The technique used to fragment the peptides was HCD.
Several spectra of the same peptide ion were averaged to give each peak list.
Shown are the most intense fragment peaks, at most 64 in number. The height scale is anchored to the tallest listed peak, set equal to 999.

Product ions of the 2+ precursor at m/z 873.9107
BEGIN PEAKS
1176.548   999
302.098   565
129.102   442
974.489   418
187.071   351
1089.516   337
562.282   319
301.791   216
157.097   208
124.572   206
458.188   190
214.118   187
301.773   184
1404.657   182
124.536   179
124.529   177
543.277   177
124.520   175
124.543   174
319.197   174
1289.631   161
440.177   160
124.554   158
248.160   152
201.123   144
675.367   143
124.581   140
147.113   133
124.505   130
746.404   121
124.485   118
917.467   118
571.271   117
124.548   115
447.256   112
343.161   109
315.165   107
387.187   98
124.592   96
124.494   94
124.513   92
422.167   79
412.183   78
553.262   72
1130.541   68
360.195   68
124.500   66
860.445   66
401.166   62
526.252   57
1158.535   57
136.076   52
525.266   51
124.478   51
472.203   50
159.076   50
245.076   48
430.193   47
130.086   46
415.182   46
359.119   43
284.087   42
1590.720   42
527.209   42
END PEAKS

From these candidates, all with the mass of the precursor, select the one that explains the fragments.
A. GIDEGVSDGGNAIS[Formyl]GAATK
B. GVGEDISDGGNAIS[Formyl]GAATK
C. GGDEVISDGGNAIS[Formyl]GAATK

Option B.

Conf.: 99%
Peak labels: 147.113 (y1 +K), 248.160 (y2 +T), 319.197 (y3 +A), 447.256 (y5 +GA), 562.282 (y6 +S[Formyl]), 675.367 (y7 +I), 746.404 (y8 +A), 860.445 (y9 +N), 917.467 (y10 +G), 974.489 (y11 +G), 1089.516 (y12 +D), 1176.548 (y13 +S), 1289.631 (y14 +I), 1404.657 (y15 +D), 1590.720 (y17 +GE), 157.097 (b2 +GV), 214.118 (b3 +G), 343.161 (b4 +E), 458.188 (b5 +D), 571.271 (b6 +I), 130.086 (y1-17), 1158.535 (y13-18), 440.177 (b5-18), 553.262 (b6-18), 129.102 (a2), 315.165 (a4), 430.193 (a5), 543.277 (a6), 159.076 (internal GE-28), 187.071 (internal GE), 201.123 (internal IS), 245.076 (internal ED), 284.087 (internal GED-18), 302.098 (internal GED), 401.166 (internal VGED), 415.182 (internal GEDI)